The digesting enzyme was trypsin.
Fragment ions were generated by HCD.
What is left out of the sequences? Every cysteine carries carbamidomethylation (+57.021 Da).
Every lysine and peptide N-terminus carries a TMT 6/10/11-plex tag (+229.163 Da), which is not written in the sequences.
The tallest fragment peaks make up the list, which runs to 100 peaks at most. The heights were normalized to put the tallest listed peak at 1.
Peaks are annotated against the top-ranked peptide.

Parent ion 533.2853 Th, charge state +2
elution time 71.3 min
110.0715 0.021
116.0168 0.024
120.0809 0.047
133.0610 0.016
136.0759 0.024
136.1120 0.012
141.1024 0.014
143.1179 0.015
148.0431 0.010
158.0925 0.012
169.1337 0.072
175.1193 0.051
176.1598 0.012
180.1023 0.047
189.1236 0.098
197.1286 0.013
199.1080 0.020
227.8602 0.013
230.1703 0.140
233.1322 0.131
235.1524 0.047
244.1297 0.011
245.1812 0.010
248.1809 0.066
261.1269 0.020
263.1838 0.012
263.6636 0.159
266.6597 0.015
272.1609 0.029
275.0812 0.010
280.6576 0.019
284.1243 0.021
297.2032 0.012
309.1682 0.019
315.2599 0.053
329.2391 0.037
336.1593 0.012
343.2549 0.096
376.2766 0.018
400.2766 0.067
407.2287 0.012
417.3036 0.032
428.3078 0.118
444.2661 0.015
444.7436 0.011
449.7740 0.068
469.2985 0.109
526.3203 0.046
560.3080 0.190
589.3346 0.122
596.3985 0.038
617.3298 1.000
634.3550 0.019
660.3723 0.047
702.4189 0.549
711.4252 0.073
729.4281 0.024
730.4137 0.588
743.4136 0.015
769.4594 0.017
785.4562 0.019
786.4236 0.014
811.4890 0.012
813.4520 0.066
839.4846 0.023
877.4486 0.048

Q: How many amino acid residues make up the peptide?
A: Its length is 8 residues.

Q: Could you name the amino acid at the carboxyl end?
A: It is glycine (G).

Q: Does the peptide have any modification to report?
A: Yes, as follows: oxidation on M6.

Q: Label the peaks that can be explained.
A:
- 189.1236: y(2)
- 230.1703: whole tag
- 233.1322: internal-LM(ox)-CO
- 261.1269: internal-LM(ox)
- 272.1609: y(3)-CH4SO
- 275.0812: internal-GCG
- 315.2599: a(1)
- 336.1593: y(3)
- 343.2549: b(1)
- 400.2766: b(2)
- 560.3080: b(3)
- 589.3346: a(4)
- 617.3298: b(4)
- 702.4189: a(5)
- 730.4137: b(5)
- 813.4520: b(6)-CH4SO
- 877.4486: b(6)

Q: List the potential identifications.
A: LGCGLM(ox)IG
Reliability: 99%
Also possible: none found